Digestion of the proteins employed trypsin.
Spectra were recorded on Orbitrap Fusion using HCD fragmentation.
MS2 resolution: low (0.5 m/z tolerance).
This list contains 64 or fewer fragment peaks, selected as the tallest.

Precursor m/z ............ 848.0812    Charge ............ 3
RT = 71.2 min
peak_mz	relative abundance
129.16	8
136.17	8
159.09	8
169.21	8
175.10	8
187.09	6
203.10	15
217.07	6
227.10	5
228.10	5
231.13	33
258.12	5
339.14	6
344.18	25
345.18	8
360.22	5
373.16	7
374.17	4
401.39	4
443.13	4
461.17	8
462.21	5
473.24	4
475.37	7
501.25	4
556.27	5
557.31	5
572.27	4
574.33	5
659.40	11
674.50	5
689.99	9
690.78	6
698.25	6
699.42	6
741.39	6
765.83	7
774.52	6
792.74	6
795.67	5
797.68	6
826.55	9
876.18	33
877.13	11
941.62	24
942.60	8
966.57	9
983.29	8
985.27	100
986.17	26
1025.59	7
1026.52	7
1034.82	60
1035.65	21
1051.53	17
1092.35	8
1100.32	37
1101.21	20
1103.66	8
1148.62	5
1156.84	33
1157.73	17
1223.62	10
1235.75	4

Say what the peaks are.
175.10 y1; 360.22 y3; 572.27 y5; 659.40 y6; 774.52 y7; 876.18 y15++; 941.62 y16++; 985.27 y17++; 1034.82 y18++; 689.99 y18+++; 1100.32 y19++; 1156.84 y20++; 231.13 b2; 344.18 b3; 475.37 b4; 574.33 b5; 1092.35 b19++; 556.27 b5-H2O; 203.10 a2; 136.17 imm Y

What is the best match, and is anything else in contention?
TELMVSMGYTREEIQDSLVGQR (0.99)